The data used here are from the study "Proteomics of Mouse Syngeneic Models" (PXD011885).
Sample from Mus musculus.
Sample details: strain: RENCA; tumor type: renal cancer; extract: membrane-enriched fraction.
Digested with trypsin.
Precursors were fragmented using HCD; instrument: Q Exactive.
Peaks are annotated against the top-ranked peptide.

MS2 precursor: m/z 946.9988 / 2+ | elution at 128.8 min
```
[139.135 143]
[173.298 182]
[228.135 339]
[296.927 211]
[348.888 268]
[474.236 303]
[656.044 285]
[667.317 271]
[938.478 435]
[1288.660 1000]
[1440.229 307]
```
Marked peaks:
| m/z | ion |
|---|---|
| 1288.660 | y11 |
| 228.135 | b2 |
| 474.236 | b4-H2O |
| 938.478 | prec-NH3^2 |
Putative peptide: INYTINIM[Oxidation]ELKTNGPR
Probability correct: 60%
Neutral mass: 1891.983 Da